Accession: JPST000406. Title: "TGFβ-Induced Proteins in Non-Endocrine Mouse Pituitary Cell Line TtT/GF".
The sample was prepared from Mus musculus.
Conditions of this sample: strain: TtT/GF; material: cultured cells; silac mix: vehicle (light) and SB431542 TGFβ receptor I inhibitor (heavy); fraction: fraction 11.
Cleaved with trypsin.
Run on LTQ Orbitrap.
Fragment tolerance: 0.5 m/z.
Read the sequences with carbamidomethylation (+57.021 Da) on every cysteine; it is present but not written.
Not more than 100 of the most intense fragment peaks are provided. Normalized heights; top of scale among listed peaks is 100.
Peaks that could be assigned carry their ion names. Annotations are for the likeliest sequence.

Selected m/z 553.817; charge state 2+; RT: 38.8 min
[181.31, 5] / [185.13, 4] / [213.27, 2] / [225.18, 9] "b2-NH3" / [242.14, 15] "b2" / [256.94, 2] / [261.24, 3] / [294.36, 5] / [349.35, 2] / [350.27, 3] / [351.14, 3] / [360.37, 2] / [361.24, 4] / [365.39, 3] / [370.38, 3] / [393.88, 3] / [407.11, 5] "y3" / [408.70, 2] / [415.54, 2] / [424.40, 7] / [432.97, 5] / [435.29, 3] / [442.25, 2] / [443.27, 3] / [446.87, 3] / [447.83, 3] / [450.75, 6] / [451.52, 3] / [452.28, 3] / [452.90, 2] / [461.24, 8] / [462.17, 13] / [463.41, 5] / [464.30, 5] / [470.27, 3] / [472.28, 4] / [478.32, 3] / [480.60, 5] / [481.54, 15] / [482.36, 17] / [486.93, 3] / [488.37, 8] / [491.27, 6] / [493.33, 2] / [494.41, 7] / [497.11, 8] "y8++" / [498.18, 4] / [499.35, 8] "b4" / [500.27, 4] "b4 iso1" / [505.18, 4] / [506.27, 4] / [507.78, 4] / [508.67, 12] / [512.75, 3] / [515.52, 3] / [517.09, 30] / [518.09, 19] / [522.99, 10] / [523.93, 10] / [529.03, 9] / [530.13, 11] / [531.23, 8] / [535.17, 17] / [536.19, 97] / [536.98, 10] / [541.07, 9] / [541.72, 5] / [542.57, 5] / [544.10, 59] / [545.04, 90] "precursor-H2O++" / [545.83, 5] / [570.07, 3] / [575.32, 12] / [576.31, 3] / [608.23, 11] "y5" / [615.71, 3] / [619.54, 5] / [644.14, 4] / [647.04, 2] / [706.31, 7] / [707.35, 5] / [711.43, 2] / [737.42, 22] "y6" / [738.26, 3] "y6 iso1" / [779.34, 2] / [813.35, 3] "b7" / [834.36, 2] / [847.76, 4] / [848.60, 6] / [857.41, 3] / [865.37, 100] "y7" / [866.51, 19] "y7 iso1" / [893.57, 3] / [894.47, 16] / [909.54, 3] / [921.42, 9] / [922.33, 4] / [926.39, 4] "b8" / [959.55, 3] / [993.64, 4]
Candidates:
1) LQQENSILR(+6.02) 0.99
Modifications: a heavy SILAC label on R9
Theoretical neutral mass: 1105.6187 Da
Intensity explained: 32%
Bond coverage: 7 of 8
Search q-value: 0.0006
Protein's organism: Mus musculus
Precursor neutral mass: 1105.619 Da
Residues whose order the peaks leave open: N5-S6